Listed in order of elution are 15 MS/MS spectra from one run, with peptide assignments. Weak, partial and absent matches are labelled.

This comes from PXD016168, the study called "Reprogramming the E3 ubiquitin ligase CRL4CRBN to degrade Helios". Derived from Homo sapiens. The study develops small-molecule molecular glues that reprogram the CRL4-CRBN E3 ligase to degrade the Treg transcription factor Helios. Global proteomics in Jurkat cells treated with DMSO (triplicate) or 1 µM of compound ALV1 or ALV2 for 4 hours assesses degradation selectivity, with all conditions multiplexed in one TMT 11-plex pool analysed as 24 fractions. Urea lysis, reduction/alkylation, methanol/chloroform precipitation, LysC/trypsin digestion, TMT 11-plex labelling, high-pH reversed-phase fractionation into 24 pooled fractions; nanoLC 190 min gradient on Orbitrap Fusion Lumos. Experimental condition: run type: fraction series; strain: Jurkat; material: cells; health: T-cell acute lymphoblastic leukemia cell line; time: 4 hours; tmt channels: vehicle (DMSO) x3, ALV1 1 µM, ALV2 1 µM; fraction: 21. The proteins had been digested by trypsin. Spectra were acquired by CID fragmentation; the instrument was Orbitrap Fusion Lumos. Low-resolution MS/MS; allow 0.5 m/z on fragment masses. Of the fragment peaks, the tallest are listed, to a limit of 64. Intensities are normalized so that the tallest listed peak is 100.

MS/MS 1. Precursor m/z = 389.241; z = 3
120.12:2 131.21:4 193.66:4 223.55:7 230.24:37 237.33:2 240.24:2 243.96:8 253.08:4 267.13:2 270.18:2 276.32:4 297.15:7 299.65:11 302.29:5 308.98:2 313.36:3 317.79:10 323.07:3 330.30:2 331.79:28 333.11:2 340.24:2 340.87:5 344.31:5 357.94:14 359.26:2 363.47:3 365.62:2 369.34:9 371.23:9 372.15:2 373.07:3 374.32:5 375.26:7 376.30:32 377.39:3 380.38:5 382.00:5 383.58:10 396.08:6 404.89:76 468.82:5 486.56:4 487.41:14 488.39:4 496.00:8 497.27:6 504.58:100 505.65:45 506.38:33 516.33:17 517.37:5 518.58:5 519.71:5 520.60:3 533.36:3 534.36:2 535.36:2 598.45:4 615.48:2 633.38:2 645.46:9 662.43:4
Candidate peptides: none found

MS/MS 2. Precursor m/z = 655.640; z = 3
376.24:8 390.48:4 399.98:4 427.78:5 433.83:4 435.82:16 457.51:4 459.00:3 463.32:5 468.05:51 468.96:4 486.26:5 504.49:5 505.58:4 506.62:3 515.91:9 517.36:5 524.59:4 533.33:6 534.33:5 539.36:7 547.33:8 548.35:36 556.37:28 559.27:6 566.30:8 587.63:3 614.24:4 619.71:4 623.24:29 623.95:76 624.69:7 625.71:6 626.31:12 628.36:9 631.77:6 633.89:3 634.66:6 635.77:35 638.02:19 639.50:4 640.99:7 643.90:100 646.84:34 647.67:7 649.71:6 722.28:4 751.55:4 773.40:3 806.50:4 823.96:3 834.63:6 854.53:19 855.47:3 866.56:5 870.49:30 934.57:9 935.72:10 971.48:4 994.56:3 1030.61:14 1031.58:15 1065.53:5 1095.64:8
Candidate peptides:
1. [+229.1629]-TPMYGSQTPM[+15.9949]YGSGSR (90%)
Calculated monoisotopic mass: 1963.8971 Da
Explained intensity: 17%
Backbone bonds with an ion: 7 of 15
Peak labels:
y8++	435.82
y5	463.32
y9++	486.26
b8++	548.35
b3	559.27
y6	626.31
y7	773.40
b6	866.56
y8	870.49
y9	971.48
b7	994.56
b8	1095.64

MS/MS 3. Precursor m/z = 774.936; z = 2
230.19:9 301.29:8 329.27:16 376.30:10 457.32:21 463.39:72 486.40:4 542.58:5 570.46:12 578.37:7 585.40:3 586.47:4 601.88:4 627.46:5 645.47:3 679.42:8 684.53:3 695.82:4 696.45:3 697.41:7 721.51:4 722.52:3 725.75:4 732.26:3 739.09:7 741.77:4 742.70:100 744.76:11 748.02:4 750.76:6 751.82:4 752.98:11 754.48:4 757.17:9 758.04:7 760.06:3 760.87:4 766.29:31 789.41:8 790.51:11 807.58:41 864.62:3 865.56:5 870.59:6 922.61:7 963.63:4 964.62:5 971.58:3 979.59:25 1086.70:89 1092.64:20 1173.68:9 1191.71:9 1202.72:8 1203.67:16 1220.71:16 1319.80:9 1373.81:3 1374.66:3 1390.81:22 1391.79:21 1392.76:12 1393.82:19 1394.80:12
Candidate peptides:
1. [+229.1629]-VQLGDQTDSK[+229.1629] (99%)
Calculated monoisotopic mass: 1547.8561 Da
Explained intensity: 68%
Backbone bonds with an ion: 9 of 9
Peak labels:
a1	301.29
b1	329.27
y1	376.30
b2	457.32
y2	463.39
a3	542.58
b3	570.46
y3	578.37
b4	627.46
y4	679.42
b5	742.70
precursor-H2O++	766.29
y5-H2O	789.41
y5-NH3	790.51
y5	807.58
b6	870.59
y6	922.61
b7	971.58
y7	979.59
b8	1086.70
y8	1092.64
b9	1173.68
y9-H2O	1202.72
y9-NH3	1203.67
y9	1220.71

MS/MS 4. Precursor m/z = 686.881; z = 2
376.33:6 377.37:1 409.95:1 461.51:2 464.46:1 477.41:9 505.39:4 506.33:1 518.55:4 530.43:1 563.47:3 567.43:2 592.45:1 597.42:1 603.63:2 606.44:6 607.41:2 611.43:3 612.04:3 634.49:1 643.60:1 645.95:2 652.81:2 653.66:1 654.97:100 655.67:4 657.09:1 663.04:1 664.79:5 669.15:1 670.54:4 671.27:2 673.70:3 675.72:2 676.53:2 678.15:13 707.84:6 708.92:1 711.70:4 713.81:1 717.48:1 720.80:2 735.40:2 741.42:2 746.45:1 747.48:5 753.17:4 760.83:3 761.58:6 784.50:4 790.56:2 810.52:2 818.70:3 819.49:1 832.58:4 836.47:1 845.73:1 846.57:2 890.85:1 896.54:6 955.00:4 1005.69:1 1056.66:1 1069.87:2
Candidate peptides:
1. [+229.1629]-SFVAM[+15.9949]DTK[+229.1629] (90%)
Calculated monoisotopic mass: 1371.7474 Da
Explained intensity: 17%
Backbone bonds with an ion: 3 of 7
Peak labels:
y1	376.33
y1 13C	377.37
y2	477.41
b3	563.47
a4	606.44
precursor-H2O++	678.15
y5	810.52
b6	896.54

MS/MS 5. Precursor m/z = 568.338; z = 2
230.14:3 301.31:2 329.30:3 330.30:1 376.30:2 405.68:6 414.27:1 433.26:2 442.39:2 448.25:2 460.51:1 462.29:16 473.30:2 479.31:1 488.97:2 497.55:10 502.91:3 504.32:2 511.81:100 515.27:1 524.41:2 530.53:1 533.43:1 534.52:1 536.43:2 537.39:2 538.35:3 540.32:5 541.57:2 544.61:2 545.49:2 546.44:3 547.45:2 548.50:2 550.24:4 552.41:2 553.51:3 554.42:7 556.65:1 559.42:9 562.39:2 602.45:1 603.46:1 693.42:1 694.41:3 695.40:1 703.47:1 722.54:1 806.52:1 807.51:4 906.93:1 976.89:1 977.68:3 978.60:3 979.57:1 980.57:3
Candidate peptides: no reliable match

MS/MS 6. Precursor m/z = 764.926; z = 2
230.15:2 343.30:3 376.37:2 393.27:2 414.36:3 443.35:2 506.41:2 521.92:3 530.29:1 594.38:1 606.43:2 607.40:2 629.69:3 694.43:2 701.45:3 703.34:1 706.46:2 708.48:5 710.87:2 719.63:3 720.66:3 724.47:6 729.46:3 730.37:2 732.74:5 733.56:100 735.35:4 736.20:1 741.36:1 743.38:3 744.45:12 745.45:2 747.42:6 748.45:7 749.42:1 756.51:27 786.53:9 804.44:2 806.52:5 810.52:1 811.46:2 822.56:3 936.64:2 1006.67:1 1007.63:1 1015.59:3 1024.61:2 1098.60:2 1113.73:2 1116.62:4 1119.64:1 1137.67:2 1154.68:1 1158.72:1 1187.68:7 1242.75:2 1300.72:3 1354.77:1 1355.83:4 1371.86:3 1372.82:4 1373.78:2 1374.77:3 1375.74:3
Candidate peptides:
1. [+229.1629]-AAAYLSEAM[+15.9949]K[+229.1629] (90%)
Calculated monoisotopic mass: 1527.8373 Da
Explained intensity: 4%
Backbone bonds with an ion: 3 of 9
Peak labels:
b4	606.43
b5-H2O	701.45
b5	719.63
b6	806.52

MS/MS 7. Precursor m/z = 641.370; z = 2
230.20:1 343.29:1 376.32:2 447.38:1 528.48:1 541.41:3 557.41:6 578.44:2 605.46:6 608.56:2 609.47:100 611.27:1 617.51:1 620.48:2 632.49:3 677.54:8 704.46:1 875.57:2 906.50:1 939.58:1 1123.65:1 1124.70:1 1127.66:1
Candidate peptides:
1. [+229.1629]-LM[+15.9949]DVMAK[+229.1629] (90%)
Calculated monoisotopic mass: 1280.7238 Da
Explained intensity: 17%
Backbone bonds with an ion: 5 of 6
Peak labels:
b1	343.29
y1	376.32
y2	447.38
y3	578.44
b3	605.46
precursor-H2O++	632.49
y4	677.54
b4	704.46
b6	906.50

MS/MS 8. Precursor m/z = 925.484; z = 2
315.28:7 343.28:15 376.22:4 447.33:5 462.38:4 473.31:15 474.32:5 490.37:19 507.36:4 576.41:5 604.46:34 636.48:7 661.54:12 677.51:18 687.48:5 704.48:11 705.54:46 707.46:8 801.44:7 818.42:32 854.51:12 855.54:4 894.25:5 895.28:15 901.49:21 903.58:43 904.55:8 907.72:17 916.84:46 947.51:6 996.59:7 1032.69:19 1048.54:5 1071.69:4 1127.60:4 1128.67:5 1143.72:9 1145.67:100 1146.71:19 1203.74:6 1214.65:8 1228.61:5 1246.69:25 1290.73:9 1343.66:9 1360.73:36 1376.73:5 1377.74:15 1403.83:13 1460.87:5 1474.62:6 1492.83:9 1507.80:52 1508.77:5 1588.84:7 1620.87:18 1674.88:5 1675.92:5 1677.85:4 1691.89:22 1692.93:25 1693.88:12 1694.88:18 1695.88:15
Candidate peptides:
1. [+229.1629]-LFNTPTENGSLGQSR (99%)
Calculated monoisotopic mass: 1848.9533 Da
Explained intensity: 66%
Backbone bonds with an ion: 14 of 14
Peak labels:
a1	315.28
b1	343.28
y4	447.33
a2	462.38
b2	490.37
a3	576.41
b3	604.46
a4	677.51
y7	704.48
b4	705.54
y8-NH3	801.44
y8	818.42
b6	903.58
b6 13C	904.55
precursor-H2O++	916.84
y9	947.51
b7	1032.69
y10	1048.54
y11-H2O	1127.60
y11	1145.67
b8	1146.71
b9	1203.74
y12-H2O	1228.61
y12	1246.69
b10	1290.73
y13-NH3	1343.66
y13	1360.73
b11	1403.83
b12	1460.87
y14	1507.80
y14 13C	1508.77
b13	1588.84
b14	1675.92

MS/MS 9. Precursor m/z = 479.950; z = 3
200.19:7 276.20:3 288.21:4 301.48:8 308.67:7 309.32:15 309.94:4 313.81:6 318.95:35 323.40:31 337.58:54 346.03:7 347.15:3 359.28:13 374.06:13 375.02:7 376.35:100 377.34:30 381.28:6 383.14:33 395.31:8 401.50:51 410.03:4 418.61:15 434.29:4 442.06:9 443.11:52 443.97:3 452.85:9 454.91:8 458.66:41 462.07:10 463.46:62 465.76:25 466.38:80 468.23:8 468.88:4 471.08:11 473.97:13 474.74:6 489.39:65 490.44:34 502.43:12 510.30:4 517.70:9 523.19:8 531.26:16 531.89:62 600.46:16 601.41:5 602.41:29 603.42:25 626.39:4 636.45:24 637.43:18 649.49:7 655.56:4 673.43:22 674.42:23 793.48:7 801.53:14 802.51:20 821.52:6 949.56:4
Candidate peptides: unidentified

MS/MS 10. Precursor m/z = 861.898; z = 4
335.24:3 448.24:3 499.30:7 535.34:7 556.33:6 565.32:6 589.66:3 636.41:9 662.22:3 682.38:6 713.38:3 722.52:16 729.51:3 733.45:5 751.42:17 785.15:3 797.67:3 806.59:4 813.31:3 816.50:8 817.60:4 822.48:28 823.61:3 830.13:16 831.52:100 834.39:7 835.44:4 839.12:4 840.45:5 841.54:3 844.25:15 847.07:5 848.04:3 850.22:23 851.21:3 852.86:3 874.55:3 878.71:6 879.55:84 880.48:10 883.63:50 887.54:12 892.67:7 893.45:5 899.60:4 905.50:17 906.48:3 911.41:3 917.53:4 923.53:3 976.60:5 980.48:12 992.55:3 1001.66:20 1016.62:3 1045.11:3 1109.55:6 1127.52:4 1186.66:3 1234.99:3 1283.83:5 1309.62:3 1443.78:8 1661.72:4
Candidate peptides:
1. [+229.1629]-GPDGPPEPPPADSPATAPGPDDAEGTADTSLC[+57.0215]R (99%)
Calculated monoisotopic mass: 3443.5626 Da
Explained intensity: 69%
Backbone bonds with an ion: 18 of 32
Peak labels:
y2	335.24
y3	448.24
b3	499.30
y4	535.34
b4	556.33
y5	636.41
b13++ or a6	722.52
y6	751.42
y7	822.48
y7 13C	823.61
y16++	831.52
b7	879.55
b7 13C	880.48
b17-H2O++	883.63
b17++	892.67
y8-H2O	905.50
y18++	917.53
y8	923.53
b8	976.60
y9	980.48
y20-H2O++	992.55
y20++	1001.66
y21++	1045.11
y10	1109.55
y24++	1186.66
y26++	1283.83
b13	1443.78
y16	1661.72

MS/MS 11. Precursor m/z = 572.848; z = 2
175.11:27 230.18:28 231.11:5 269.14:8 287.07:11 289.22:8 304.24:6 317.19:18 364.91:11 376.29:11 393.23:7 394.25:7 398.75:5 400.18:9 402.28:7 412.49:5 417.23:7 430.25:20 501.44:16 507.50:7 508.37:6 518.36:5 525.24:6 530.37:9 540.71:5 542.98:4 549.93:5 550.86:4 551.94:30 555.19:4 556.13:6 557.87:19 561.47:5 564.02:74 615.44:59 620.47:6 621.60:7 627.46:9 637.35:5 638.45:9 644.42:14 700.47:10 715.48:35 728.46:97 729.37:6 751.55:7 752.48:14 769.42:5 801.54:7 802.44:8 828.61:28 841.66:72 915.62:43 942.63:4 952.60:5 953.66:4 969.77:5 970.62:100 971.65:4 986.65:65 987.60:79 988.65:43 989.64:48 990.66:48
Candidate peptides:
1. [+229.1629]-SIANLIER (99%)
Calculated monoisotopic mass: 1143.6815 Da
Explained intensity: 51%
Backbone bonds with an ion: 7 of 7
Peak labels:
y1	175.11
a1	289.22
y2	304.24
b1	317.19
y3-NH3	400.18
a2	402.28
y3	417.23
b2	430.25
b3	501.44
y4	530.37
precursor-H2O++	564.02
b4	615.44
y5-NH3	627.46
y5	644.42
a5	700.47
y6	715.48
b5	728.46
b5 13C	729.37
y7	828.61
b6	841.66
a7	942.63
b7-H2O	952.60
b7	970.62
b7 13C	971.65

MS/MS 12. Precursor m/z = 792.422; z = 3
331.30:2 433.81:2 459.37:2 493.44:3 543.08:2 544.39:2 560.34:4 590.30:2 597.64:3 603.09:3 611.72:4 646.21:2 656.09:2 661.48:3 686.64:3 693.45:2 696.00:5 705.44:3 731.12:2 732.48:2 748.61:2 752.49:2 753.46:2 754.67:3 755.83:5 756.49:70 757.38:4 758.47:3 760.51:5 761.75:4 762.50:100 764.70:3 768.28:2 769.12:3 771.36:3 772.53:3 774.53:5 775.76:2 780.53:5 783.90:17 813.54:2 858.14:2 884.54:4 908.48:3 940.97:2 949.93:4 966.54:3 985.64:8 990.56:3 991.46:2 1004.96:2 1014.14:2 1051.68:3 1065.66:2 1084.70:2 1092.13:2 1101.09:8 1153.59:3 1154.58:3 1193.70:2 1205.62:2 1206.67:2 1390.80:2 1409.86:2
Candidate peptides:
1. [+229.1629]-AVGSPATATPDLVSM[+15.9949]ATTQGVR (90%)
Calculated monoisotopic mass: 2374.2365 Da
Explained intensity: 16%
Backbone bonds with an ion: 12 of 21
Peak labels:
y3	331.30
y4	459.37
b4	544.39
y5	560.34
y6	661.48
y13++	696.00
b13++	705.44
y7	732.48
b7	813.54
b16++	858.14
b8	884.54
y9	966.54
b9	985.64
b20++	1051.68
b21++	1101.09
y13	1390.80
b13	1409.86

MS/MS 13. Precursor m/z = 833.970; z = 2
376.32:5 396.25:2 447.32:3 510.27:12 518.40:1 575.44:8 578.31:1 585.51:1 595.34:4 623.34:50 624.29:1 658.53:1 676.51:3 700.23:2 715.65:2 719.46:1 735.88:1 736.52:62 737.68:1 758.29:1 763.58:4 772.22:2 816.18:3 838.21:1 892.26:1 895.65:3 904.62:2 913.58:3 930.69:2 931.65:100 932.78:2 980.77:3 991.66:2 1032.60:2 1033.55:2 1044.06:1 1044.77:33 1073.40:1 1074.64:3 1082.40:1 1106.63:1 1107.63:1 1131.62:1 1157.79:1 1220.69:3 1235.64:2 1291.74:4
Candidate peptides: no reliable match

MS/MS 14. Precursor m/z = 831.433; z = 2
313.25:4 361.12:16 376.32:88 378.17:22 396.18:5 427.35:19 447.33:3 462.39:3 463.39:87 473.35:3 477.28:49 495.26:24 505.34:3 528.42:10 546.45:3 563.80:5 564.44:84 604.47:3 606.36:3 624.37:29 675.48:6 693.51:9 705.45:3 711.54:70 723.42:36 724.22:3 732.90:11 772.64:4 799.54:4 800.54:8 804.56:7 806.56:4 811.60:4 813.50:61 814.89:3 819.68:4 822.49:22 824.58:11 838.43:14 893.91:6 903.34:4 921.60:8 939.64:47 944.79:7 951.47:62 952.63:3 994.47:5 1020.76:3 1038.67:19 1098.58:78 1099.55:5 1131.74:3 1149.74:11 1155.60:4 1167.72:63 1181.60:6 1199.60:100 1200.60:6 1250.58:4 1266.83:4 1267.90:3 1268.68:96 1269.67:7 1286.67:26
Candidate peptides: no peptide assigned

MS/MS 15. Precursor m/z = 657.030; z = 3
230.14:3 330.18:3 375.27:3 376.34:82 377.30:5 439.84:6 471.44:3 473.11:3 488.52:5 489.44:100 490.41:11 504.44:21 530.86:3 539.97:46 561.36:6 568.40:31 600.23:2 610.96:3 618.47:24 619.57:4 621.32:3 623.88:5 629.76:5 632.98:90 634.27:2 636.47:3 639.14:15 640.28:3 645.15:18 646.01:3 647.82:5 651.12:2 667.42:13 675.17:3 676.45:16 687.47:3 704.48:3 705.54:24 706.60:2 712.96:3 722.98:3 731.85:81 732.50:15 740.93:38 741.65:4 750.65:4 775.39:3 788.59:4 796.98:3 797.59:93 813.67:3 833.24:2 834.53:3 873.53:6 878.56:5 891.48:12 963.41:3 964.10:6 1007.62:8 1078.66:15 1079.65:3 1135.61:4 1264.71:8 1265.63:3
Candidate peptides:
1. [+229.1629]-FLAGLM[+15.9949]EAGESELK[+229.1629] (99%)
Calculated monoisotopic mass: 1968.0644 Da
Explained intensity: 59%
Backbone bonds with an ion: 9 of 13
Peak labels:
y1	376.34
y2-H2O	471.44
y2	489.44
b7++	504.44
b8-H2O++	530.86
b8++	539.97
b3	561.36
b9++	568.40
y3 or b4	618.47
b10-H2O++	623.88
b10++	632.98
b11-H2O++ or y10-H2O++	667.42
y10++ or b11++	676.45
y4-H2O	687.47
y4	705.54
y4 13C	706.60
y13++	796.98
y5	834.53
y6-H2O	873.53
b6	878.56
y6	891.48
b7	1007.62
b8	1078.66
b8 13C	1079.65
b9	1135.61
b10	1264.71
b10 13C	1265.63